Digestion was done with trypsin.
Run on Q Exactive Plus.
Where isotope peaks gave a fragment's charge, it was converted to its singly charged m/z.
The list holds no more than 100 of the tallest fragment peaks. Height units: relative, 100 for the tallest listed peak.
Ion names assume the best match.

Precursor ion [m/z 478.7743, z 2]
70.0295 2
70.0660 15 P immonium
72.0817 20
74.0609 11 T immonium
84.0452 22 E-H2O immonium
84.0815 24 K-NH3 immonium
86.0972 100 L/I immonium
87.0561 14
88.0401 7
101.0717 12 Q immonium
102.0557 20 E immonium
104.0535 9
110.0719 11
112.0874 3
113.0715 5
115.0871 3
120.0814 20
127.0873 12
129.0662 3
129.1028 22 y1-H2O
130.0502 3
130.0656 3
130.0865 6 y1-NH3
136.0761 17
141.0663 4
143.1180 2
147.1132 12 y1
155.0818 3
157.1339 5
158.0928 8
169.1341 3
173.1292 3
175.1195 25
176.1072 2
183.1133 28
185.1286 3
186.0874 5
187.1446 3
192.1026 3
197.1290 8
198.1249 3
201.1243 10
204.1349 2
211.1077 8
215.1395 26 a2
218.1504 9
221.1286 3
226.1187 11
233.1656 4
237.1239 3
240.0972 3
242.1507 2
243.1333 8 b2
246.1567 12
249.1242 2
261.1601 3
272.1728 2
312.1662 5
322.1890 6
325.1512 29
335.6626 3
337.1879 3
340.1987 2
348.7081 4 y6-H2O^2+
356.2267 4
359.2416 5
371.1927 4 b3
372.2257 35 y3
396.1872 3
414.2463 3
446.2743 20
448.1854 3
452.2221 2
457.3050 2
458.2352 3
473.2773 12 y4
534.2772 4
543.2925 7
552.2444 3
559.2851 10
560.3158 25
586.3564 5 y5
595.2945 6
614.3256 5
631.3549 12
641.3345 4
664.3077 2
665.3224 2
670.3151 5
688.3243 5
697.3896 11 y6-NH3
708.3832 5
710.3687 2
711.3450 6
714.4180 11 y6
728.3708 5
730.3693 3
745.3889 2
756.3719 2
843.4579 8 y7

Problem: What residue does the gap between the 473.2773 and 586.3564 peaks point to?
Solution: Between the peaks lies a gap of 113.0791, matching leucine or isoleucine (L/I), for which the residue mass is 113.0841.

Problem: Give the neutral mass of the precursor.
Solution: That works out to 955.534 Da: (m/z − 1.00728) × 2.

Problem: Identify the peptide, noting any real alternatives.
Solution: LEQITPQK
How sure: confident, 99%